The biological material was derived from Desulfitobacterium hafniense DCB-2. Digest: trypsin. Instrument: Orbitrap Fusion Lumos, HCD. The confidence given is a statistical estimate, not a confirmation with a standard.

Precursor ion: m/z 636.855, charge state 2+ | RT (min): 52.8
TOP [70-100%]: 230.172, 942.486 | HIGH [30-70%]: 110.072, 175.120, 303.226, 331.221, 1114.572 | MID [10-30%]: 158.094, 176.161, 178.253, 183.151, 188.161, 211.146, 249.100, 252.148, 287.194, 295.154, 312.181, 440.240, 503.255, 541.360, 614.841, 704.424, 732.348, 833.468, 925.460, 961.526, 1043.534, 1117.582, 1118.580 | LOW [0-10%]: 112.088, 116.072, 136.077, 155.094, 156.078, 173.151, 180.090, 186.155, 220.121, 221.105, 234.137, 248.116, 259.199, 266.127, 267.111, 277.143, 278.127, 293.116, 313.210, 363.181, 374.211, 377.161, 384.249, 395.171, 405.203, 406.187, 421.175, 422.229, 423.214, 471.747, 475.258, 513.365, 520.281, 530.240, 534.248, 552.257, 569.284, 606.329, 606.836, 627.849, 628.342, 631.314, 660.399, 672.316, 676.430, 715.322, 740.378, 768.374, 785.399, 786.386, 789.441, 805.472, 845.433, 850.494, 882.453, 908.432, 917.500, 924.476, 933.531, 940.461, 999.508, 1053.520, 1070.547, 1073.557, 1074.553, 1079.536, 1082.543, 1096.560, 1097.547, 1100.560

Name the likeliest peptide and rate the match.
1. [+229.1629]-TPLYEQHR | confident

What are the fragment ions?
y7 942.49
cleaved tag 230.17
y1 175.12
b1 331.22
a1 303.23
immonium H 110.07
b5 833.47
y3 440.24
b6 961.53
y7-NH3 925.46
b3 541.36
y2-NH3 295.15
b4 704.42
y5 732.35
internal PL 211.15
internal PL-CO 183.15
y2 312.18
y1-NH3 158.09
internal PLYE 503.26
a5 805.47
y6 845.43
internal PLYEQH 768.37
internal PLYEQ 631.31
immonium Y 136.08
internal PLY 374.21
a4 676.43
a6 933.53
y4 569.28
a3 513.37
parent-NH3(2+) 628.34
parent-H2O(2+) 627.85
internal YE 293.12
internal QH 266.13
internal YEQ 421.18
y5-NH3 715.32
y4-NH3 552.26
y3-H2O 422.23
y7-H2O 924.48
internal EQH 395.17
immonium R-NH3 112.09
y7(2+) 471.75
internal EQH-H2O 377.16

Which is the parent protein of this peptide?
Aminomethyltransferase (gcvT, B8FT33), residues 7 to 14.

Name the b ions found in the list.
b1, b3, b4, b5 and b6.